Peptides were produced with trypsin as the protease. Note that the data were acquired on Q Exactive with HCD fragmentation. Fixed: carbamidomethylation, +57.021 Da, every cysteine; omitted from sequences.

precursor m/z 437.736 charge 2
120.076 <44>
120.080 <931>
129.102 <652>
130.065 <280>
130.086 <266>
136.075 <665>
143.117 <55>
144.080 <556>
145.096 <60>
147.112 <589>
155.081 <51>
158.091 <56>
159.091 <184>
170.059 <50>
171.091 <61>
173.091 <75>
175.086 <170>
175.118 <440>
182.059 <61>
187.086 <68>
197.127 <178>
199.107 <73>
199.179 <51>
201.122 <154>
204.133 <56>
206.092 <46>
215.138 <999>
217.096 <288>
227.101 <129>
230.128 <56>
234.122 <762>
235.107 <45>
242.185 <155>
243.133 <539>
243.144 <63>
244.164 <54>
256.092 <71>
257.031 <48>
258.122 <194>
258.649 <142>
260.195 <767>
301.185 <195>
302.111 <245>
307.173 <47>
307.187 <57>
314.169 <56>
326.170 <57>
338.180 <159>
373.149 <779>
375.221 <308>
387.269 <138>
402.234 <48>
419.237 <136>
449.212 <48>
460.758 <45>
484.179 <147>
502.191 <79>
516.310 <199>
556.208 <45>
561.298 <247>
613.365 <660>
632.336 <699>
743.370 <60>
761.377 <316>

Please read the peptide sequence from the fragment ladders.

For precursor m/z 437.736 and charge 2+: neutral mass 873.457 Da.

The y-ion series, read from the C-terminus, with a start of 19.018 (water plus a proton):
y1 147.112: +128.094 = K
y2 260.195: +113.083 = L/I
y3 375.221: +115.026 = D
y4 561.298: +186.077 = W
y5 632.336: +71.038 = A
y6 761.377: +129.041 = E
Step from the final y ion to the whole peptide (MH+): 113.09 = L/I

b series, N-terminal residue first, counted from a proton (1.007):
b2 243.133: +242.126 = a gap that could be E + L/I, or K + N
b3 314.169: +71.036 = A

For the matched peptide, LEAWDIK, the calculated mass is 873.460 Da. Note that the steps do not separate L from I.

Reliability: secure
Peak assignments: 129.10 is y1-H2O, 130.09 is y1-NH3, 147.11 is y1, 159.09 is imm. W, 215.14 is a2, 242.19 is y2-H2O, 243.13 is b2, 260.20 is y2, 314.17 is b3, 373.15 is internal-AWD, 375.22 is y3, 502.19 is internal-EAWD, 561.30 is y4, 632.34 is y5, 743.37 is y6-H2O, 761.38 is y6